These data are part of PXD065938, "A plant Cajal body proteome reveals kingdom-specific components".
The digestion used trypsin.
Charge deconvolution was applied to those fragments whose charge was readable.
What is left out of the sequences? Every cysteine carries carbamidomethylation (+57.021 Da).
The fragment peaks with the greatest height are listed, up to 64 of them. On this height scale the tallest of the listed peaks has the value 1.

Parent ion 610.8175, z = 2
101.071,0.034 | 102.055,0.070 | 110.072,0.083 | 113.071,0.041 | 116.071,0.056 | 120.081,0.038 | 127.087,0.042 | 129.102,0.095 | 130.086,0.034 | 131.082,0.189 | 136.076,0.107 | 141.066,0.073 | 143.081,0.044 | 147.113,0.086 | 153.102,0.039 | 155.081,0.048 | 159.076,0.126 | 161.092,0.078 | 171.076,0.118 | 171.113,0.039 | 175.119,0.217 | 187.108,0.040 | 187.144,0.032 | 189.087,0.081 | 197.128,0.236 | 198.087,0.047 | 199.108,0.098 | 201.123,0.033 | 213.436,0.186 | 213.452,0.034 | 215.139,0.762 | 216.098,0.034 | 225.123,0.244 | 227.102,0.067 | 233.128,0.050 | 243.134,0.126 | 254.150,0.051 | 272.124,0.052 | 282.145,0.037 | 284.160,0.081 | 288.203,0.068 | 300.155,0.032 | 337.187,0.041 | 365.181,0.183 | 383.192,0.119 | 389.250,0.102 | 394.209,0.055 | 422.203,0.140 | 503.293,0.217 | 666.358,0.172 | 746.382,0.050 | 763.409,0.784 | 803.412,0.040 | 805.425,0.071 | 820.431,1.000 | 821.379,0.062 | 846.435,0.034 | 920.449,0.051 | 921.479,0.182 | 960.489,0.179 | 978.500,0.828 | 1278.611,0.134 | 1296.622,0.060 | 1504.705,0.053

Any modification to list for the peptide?
None to report.

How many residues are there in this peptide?
11 amino acid residues.

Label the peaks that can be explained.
[(175.119, "y1+ +R"), (288.203, "y2+ +I"), (389.250, "y3+ +T"), (503.293, "y4+ +N"), (666.358, "y5+ +Y"), (763.409, "y6+ +P"), (820.431, "y7+ +G"), (921.479, "y8+ +T"), (978.500, "y9+ +G"), (243.134, "b2+ +EL"), (300.155, "b3+ +G"), (746.382, "y6-NH3+"), (803.412, "y7-NH3+"), (960.489, "y9-H2O+"), (225.123, "b2-H2O+"), (282.145, "b3-H2O+"), (383.192, "b4-H2O+"), (102.055, "a1+"), (215.139, "a2+"), (127.087, "GP-CO internal"), (131.082, "GT-CO internal"), (141.066, "GT-H2O internal"), (155.081, "GP internal"), (159.076, "GT internal"), (171.113, "LG internal"), (198.087, "NT-H2O internal"), (216.098, "NT internal"), (136.076, "imm(Y)")]

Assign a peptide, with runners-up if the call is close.
ELGTGPYNTIR
Assignment confidence: 99%

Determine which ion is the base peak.
The signal at m/z 820.431 is annotated y7+: the last 7 residues (GPYNTIR), charge 1+.

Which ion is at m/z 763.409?
The peak at m/z 763.409 is assigned to y6+, which represents the last 6 residues (PYNTIR), charge 1+.